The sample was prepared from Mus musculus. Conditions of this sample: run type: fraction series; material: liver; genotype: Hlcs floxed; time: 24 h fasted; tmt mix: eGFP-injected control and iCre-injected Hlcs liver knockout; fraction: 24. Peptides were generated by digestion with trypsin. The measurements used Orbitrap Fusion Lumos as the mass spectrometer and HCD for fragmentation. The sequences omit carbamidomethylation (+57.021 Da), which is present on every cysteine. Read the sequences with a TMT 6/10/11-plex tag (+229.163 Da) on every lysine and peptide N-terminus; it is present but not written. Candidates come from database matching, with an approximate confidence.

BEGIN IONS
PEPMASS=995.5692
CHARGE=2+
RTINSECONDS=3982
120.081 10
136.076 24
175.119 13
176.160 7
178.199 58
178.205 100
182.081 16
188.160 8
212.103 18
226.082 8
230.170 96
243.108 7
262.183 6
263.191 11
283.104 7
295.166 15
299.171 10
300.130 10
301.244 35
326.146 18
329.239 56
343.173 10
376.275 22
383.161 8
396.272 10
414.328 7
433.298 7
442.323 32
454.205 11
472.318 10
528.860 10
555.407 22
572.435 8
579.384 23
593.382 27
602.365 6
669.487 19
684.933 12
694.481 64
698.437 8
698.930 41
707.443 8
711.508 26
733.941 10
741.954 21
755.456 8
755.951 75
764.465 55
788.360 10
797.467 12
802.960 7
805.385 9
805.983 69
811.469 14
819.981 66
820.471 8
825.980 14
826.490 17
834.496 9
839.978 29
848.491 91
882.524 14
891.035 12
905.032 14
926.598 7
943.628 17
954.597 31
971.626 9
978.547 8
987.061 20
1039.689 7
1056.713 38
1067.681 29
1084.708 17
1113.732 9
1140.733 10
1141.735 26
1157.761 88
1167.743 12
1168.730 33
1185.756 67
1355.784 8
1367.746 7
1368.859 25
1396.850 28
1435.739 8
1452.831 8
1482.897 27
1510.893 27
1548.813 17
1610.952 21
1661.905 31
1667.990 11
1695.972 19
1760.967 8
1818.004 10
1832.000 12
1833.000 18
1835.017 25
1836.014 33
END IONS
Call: VILRPYLTPNNQGLY - very strong
Mods: only the fixed ones | Elemental formula: C90[13C]4H149N22[15N]O24 | Calculated monoisotopic mass: 1989.1250 Da | Precursor error: -0.6 ppm | Explained intensity: 62% | Backbone bonds with an ion: 12 of 14 | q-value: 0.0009 | Neutral mass: 1989.124 Da | Stretches of unproven order: P5-Y6, P9-N10
Fragment matches: 182.08 (y1), 295.17 (y2), 805.39 (y7), 1435.74 (y12), 1548.81 (y13), 1661.91 (y14), 329.24 (b1), 442.32 (b2), 555.41 (b3), 711.51 (b4), 971.63 (b6), 1084.71 (b7), 1185.76 (b8), 593.38 (b8++), 1396.85 (b10), 698.93 (b10++), 1510.89 (b11), 755.95 (b11++), 819.98 (b12++), 1695.97 (b13), 848.49 (b13++), 905.03 (b14++), 788.36 (y7-NH3), 694.48 (b4-NH3), 954.60 (b6-NH3), 1067.68 (b7-NH3), 1167.74 (b8-H2O), 1168.73 (b8-NH3), 811.47 (b12-NH3++), 839.98 (b13-NH3++), 301.24 (a1), 414.33 (a2), 943.63 (a6), 1056.71 (a7), 1157.76 (a8), 1368.86 (a10), 1482.90 (a11), 1667.99 (a13), 987.06 (parent-NH3++), 212.10 (internal PN), 243.11 (internal NQ), 299.17 (internal QGL), 300.13 (internal NQG), 326.15 (internal PNN), 454.21 (internal PNNQ), 136.08 (imm. Y), 230.17 (whole tag)